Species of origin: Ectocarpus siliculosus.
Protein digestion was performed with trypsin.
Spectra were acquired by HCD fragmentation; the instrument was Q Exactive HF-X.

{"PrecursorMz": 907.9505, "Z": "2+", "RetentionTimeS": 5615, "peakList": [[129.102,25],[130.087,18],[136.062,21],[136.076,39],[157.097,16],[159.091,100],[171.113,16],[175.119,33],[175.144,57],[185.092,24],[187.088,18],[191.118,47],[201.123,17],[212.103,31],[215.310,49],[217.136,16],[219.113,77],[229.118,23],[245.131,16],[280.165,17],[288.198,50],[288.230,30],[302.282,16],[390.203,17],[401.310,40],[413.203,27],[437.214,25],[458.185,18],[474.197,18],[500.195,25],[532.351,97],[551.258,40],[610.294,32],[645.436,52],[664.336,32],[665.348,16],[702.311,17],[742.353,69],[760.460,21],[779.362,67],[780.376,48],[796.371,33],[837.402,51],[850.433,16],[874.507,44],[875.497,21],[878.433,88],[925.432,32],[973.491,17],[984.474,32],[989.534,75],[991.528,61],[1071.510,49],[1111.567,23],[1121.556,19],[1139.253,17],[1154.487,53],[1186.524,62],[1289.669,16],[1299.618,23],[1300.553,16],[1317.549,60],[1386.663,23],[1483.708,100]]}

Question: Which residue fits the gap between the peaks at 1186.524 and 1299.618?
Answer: The gap equals 113.094 and corresponds to leucine or isoleucine (L/I), which has a residue mass of 113.084.

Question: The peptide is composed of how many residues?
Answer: 16 residues in total.

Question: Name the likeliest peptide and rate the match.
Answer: AFIPSIDSFGFETDLR
Reliability: confident, 99%

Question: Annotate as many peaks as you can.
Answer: 175.119: y1 +R; 288.198: y2 +L; 780.376: y6; 837.402: y7 +G; 984.474: y8 +F; 1071.510: y9 +S; 1186.524: y10 +D; 1299.618: y11 +I; 1386.663: y12 +S; 1483.708: y13 +P; 742.353: y13(2+); 219.113: b2 +AF; 191.118: a2; 413.203: int PSID

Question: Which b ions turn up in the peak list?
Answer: b2.

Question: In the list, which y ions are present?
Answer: y1, y2, y6, y7, y8, y9, y10, y11, y12 and y13.

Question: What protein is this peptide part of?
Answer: Snu114, GTPase of the U5 snRNP particle (Snu114, D8LIZ9), residues 883 to 898.